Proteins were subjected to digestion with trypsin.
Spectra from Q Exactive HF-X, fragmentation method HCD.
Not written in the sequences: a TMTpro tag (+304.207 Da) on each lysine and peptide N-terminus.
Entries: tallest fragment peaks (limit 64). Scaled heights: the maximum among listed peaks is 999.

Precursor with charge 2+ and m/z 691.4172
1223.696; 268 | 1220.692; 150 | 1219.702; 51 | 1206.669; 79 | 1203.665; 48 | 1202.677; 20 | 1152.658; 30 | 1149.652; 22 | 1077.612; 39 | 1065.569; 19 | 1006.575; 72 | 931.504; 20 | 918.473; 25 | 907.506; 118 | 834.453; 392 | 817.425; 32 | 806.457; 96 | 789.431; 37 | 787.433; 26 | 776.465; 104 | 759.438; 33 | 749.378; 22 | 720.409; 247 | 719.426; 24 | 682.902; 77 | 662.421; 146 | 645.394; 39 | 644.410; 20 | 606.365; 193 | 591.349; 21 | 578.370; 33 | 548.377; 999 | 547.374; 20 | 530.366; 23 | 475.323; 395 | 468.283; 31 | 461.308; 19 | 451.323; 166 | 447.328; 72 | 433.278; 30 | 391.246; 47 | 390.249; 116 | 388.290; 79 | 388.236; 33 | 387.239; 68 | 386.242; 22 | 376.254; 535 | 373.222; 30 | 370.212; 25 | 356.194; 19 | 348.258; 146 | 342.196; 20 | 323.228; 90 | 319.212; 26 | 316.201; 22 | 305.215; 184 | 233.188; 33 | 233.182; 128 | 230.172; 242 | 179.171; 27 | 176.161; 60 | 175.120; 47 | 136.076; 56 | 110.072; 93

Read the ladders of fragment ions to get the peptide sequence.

Precursor: m/z 691.4172; charge: 2+; neutral mass: 1380.820 Da.

y ladder, starting at 19.018 for water plus a proton, read from the C-terminus:
y1 451.323: +432.305 = K(+304.21)
y2 548.377: +97.054 = P
y3 662.421: +114.044 = N
y4 776.465: +114.044 = N
y5 907.506: +131.041 = M
y6 1006.575: +99.069 = V
The gap from the last y ion to the whole peptide (MH+) is 375.25, which corresponds to A with the terminal +304.21

The b ladder begins at 1.007 (a proton) and is read from the N-terminus:
b1 376.254: +375.247 = A with the terminal +304.21
b2 475.323: +99.069 = V
b3 606.365: +131.042 = M
b4 720.409: +114.044 = N
b5 834.453: +114.044 = N
b6 931.504: +97.051 = P
Going from the last b ion to the whole peptide (MH+ minus water): 432.31 = K(+304.21)

AVMNNPK matches; calculated mass 1380.804 Da.

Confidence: high, 99%
Ions assigned: 451.323 [y1], 548.377 [y2], 662.421 [y3], 776.465 [y4], 907.506 [y5], 1006.575 [y6], 376.254 [b1], 475.323 [b2], 606.365 [b3], 720.409 [b4], 834.453 [b5], 931.504 [b6], 530.366 [y2-H2O], 644.410 [y3-H2O], 645.394 [y3-NH3], 759.438 [y4-NH3], 817.425 [b5-NH3], 348.258 [a1], 447.328 [a2], 578.370 [a3], 806.457 [a5], 682.902 [precursor-NH3++], 305.215 [cleaved tag]